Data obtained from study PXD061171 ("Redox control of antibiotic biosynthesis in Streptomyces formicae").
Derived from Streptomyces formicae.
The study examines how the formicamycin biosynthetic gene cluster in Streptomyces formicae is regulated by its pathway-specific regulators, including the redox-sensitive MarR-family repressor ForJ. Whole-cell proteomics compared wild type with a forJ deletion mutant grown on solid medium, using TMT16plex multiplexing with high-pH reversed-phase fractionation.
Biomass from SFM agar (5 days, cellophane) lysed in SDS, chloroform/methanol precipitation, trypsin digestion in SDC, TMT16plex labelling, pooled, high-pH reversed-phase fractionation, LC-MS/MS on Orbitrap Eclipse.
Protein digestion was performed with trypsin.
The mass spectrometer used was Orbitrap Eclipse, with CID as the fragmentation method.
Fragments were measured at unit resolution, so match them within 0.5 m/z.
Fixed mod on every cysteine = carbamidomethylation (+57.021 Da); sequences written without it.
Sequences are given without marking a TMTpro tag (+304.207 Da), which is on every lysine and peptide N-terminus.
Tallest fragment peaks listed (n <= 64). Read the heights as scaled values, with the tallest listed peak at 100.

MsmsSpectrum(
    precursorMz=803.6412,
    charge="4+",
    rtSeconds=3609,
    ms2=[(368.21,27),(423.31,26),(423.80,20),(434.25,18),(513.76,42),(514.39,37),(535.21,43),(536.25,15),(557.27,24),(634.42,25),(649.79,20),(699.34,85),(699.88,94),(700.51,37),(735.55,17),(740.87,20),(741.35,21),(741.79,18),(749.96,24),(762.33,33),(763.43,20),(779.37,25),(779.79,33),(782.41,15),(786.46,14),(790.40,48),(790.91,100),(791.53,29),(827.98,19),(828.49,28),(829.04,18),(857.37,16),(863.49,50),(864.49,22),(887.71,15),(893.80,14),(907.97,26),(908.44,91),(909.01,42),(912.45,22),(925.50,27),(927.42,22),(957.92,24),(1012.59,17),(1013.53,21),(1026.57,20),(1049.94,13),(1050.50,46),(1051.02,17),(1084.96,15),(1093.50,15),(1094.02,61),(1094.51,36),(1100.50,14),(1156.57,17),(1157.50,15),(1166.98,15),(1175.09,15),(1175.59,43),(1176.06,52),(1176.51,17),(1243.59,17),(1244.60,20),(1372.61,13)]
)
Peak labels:
y4 434.25
y5 535.21
y7 762.33
y8 925.50
y9 1012.59
y11 1156.57
y12 1243.59
y15^2 779.79
y17^2 857.37
y18^2 907.97
y21^2 1050.50
y22^2 1093.50
y23^2 1175.09
b4 634.42
b6 863.49
b7 1026.57
b14^2 827.98
b20^2 1100.50
y5 M+1 536.25
y7 M+1 763.43
b6 M+1 864.49
y11 M+1 1157.50
Best candidate: GTGNTQYSGQVTVGSVQSGSSYNLTDSGR - 0.99
Error: +0.2 ppm | Cleavages seen: 14 of 28 | Source protein: Neutral metalloproteinase (KY5_5586c, A0A291QGJ2) | Position in protein: 229-257 | Organism: Streptomyces formicae | Peptide ends: one end was not made by the enzyme | Order not fixed by the main ion series: G1-N4, T5-Q6, G9-V11, V13-G14, S15-Q17, G19-S20, N23-L24, D26-R29